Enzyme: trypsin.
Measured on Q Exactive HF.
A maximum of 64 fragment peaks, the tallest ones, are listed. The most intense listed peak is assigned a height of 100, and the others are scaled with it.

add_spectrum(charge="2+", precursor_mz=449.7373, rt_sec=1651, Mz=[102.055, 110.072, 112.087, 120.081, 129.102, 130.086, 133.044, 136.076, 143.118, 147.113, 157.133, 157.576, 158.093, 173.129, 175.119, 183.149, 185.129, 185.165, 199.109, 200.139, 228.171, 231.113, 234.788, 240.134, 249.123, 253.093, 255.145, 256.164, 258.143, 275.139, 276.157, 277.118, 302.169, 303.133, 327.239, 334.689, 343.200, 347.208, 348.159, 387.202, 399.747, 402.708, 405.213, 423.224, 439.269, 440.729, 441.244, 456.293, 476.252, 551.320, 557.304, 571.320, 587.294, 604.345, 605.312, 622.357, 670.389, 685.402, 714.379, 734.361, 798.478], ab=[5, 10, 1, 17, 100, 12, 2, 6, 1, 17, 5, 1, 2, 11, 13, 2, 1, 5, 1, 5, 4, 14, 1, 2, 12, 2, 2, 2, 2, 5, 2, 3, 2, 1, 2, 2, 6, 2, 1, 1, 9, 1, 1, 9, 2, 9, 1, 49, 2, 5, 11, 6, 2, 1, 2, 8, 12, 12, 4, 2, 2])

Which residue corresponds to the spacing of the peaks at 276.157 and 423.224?
Gap of 147.067 observed, consistent with residue mass 147.068 for phenylalanine (F).

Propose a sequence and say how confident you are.
EFAKFEK
Confidence: confident
Other possibilities: -

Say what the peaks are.
102.055,a1+
120.081,immonium F
129.102,y1-H2O+
130.086,y1-NH3+
147.113,y1+
249.123,a2+
258.143,y2-H2O+
276.157,y2+
277.118,b2+
347.208,int FAK
348.159,b3+
405.213,y3-H2O+
423.224,y3+
440.729,prec-H2O++
476.252,b4+
551.320,y4+
604.345,y5-H2O+
605.312,b5-H2O+
622.357,y5+
734.361,b6-H2O+

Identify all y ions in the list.
y1, y2, y3, y4 and y5.

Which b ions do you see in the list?
b2, b3 and b4.

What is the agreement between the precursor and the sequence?
Taking 449.7371 as the calculated m/z, the error equals +0.5 ppm.

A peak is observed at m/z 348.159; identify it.
m/z 348.159, ion b3+, the first 3 residues (EFA), charge 1+.